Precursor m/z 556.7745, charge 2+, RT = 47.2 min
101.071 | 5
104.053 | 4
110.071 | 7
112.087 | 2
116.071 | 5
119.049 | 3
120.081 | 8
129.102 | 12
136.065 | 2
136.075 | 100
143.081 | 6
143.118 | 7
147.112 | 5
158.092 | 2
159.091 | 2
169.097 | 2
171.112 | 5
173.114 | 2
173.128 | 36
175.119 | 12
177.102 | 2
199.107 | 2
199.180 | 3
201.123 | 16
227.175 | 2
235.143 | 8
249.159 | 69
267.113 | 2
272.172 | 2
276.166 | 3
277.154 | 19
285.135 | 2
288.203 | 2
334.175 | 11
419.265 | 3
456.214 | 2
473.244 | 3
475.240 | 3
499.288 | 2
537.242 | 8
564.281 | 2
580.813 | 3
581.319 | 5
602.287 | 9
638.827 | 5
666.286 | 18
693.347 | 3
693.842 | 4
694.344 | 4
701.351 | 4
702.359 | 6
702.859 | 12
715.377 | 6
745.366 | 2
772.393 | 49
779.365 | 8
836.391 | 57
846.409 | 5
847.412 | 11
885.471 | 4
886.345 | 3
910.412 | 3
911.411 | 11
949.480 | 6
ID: YLGLENM(ox)TR
Posterior probability: 99%
Close rivals: none
Modifications: oxidation on M7
Formula: C47H77N13O16S
Calculated monoisotopic mass: 1111.5332 Da
Intensity explained: 64%
Cleavages seen: 7 of 8
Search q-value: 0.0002
Organism: Marchantia polymorpha
Precursor neutral mass: 1111.534 Da
Order not shown by the fragments: N6-M7
What each peak is: imm. M (104.05), imm. R-NH3 (112.09), imm. Y (136.08), internal LG-CO (143.12), y1-NH3+ (158.09), internal LG (171.11), y1+ (175.12), a2+ (249.16), y2+ (276.17), b2+ (277.15), b3+ (334.18), y4-CH4SO+ (473.24), y8++ (475.24), y4+ (537.24), y5-CH4SO+ (602.29), y5+ (666.29), y6-CH4SO+ (715.38), y7-CH4SO+ (772.39), y6+ (779.37), y7+ (836.39), y8-CH4SO+ (885.47), y8+ (949.48)

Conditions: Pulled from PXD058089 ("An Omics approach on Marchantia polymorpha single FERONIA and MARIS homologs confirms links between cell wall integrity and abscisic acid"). Sample origin: Marchantia polymorpha. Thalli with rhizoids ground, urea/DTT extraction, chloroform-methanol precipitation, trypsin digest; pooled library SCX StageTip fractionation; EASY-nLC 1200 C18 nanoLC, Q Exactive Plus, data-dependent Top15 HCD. The protease here was trypsin. The instrument in this experiment was Q Exactive Plus; ions were fragmented by HCD.